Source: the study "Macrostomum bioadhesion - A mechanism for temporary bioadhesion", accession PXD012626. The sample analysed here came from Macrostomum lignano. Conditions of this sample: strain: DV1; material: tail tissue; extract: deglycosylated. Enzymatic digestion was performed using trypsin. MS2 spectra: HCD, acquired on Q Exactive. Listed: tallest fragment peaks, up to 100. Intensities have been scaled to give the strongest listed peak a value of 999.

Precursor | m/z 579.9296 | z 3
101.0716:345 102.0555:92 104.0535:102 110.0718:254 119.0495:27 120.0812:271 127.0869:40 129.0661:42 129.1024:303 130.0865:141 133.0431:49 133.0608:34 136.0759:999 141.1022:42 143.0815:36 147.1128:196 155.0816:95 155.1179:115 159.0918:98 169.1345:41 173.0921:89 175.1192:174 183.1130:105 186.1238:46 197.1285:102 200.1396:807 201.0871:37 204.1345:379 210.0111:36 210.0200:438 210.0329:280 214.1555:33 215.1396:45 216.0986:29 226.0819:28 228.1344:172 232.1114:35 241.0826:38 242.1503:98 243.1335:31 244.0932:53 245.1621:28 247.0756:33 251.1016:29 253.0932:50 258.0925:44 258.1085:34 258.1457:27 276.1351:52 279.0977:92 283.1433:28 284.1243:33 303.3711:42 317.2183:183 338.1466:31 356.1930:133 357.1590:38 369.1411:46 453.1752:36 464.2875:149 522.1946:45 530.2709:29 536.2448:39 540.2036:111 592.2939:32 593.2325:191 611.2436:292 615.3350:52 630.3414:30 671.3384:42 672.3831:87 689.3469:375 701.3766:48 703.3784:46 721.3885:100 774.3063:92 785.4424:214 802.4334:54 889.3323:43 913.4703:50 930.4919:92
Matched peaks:
- 101.0716: imm. Q
- 102.0555: imm. E
- 110.0718: imm. H
- 120.0812: imm. F
- 129.1024: y1-H2O+
- 130.0865: y1-NH3+
- 136.0759: imm. Y
- 147.1128: y1+
- 173.0921: a2+
- 186.1238: y2-H2O+
- 201.0871: b2+
- 204.1345: y2+
- 317.2183: y3+
- 338.1466: b3+
- 453.1752: b4+
- 464.2875: y4+
- 522.1946: b5-H2O+
- 540.2036: b5+
- 593.2325: b6-H2O+
- 611.2436: b6+
- 703.3784: y6-H2O+
- 721.3885: y6+
- 774.3063: b7+
- 889.3323: b8+
Ranked matches:
1. AEHDSAYDQEQFLGK	very strong, 99%
Mods: none; Precursor error: +1.6 ppm; Cleavages seen: 12 of 14; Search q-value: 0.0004; Source protein: EF-hand domain-containing protein (BOX15_Mlig031539g2, A0A267GKA7); Location: 79-93; Protein's organism: Macrostomum lignano